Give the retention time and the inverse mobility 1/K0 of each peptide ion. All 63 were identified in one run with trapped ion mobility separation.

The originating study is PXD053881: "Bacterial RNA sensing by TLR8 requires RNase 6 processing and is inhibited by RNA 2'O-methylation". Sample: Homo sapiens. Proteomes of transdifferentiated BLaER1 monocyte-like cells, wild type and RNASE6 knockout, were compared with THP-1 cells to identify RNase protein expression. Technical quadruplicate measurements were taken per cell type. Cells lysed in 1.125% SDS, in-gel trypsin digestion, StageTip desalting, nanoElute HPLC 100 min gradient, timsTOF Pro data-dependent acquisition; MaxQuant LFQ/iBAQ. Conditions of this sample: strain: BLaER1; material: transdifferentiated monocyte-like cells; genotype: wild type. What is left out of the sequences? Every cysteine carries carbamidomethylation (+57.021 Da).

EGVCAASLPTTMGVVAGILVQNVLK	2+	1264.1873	95.3	1.346
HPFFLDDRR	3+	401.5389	23.9	0.721
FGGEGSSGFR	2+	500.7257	16.5	0.792
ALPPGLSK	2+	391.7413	5.7	0.755
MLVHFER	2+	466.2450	25.0	0.829
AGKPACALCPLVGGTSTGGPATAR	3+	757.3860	41.5	0.930
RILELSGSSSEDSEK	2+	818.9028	20.3	1.021
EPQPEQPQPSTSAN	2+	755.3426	15.5	0.985
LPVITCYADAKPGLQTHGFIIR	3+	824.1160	69.6	1.016
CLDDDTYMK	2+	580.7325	24.7	0.914
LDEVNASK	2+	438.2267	6.4	0.769
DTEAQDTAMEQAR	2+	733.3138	16.3	0.977
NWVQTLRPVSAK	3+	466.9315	40.3	0.821
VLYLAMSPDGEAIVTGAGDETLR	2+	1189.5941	81.6	1.291
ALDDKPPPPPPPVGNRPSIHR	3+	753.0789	27.9	0.914
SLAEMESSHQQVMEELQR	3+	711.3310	53.6	0.893
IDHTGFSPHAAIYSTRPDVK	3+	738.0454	33.5	0.986
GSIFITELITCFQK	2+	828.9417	90.1	1.079
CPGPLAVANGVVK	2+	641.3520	49.3	0.963
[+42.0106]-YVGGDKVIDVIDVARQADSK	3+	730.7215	86.9	0.981
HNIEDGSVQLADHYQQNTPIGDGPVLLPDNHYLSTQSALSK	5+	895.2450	72.4	1.085
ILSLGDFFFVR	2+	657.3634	91.3	0.948
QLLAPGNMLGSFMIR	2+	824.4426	87.1	1.064
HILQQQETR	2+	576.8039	6.8	0.902
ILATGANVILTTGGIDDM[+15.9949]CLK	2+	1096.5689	74.8	1.242
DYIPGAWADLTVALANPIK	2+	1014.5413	92.6	1.205
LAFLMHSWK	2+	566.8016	56.7	0.929
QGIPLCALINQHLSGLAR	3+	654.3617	80.6	0.932
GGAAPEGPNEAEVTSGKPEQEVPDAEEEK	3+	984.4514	36.2	0.993
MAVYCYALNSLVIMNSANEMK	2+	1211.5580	87.1	1.330
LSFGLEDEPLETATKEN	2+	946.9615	71.0	1.124
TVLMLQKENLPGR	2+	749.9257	51.7	1.018
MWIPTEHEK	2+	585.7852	28.1	0.907
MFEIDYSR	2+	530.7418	49.1	0.888
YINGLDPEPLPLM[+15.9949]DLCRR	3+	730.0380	85.1	0.931
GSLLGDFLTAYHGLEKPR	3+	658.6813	82.2	0.940
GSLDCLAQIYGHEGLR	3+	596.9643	67.0	0.877
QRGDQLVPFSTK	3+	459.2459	32.4	0.752
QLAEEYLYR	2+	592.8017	42.5	0.922
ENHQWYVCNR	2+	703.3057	17.9	0.948
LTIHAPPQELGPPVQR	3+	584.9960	48.2	0.807
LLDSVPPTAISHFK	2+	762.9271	55.9	1.118
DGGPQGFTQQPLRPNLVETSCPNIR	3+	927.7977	64.4	0.979
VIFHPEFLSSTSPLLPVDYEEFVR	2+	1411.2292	89.0	1.442
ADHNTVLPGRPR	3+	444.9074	8.6	0.747
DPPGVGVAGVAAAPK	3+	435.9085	50.2	0.765
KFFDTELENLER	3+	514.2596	63.2	0.774
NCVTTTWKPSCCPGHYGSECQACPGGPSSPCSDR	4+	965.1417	36.6	0.884
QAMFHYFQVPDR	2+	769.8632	59.2	1.015
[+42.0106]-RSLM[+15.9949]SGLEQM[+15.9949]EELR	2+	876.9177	40.2	1.054
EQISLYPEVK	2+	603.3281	49.2	0.919
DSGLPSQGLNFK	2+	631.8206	50.7	0.944
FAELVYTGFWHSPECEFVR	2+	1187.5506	81.8	1.319
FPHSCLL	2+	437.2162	42.8	0.790
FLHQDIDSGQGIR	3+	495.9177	27.8	0.777
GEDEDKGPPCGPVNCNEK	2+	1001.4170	11.5	1.104
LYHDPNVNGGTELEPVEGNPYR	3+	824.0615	47.5	0.923
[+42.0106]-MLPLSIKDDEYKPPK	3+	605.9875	66.4	0.861
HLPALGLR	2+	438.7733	45.7	0.792
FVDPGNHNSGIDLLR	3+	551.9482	51.9	0.803
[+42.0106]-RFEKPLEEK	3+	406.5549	15.6	0.752
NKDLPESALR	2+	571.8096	14.8	0.884
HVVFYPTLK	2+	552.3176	38.9	0.885